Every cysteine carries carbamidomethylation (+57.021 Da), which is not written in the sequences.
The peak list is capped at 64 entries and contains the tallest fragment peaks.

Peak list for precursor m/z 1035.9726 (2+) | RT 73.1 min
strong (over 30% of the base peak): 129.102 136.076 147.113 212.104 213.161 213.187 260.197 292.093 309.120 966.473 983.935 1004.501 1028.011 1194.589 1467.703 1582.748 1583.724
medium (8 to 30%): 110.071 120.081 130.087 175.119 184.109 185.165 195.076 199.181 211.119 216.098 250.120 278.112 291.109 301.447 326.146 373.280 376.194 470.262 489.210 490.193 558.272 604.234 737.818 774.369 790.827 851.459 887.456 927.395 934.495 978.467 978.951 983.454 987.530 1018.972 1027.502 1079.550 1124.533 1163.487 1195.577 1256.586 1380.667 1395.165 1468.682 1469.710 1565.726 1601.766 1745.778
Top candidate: NPNYDSWDLDSDIM(diox)LIK (strong)
PTMs: dioxidation on M14; Molecular formula: C90H135N21O33S; Calculated monoisotopic mass: 2069.9252 Da; Mass error: +2.6 ppm; Backbone bonds with an ion: 13 of 16; Protein: trypsin (prss59.1, F1R894); Residues: 93-109; Taxon: Danio rerio; Order not fixed by the main ion series: S11-M14
Peak assignments: y1-H2O = 129.102 | y1-NH3 = 130.087 | imm(Y) = 136.076 | y1 = 147.113 | a2 = 184.109 | b2-NH3 = 195.076 | b2 = 212.104 | internal-NY-CO = 250.120 | y2 = 260.197 | internal-NY = 278.112 | b3-NH3 = 309.120 | b3 = 326.146 | y3 = 373.280 | b4 = 489.210 | internal-PNYD = 490.193 | b5 = 604.234 | y7 = 851.459 | y8 = 966.473 | y16^2 = 978.951 | y9 = 1079.550 | y10 = 1194.589 | y11 = 1380.667 | y12 = 1467.703 | y13-NH3 = 1565.726 | y13 = 1582.748 | y14 = 1745.778

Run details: Source species: Danio rerio. Conditions of this sample: material: gastrointestinal tract. The proteins had been digested by trypsin. Note that the data were acquired on Q Exactive HF with HCD fragmentation.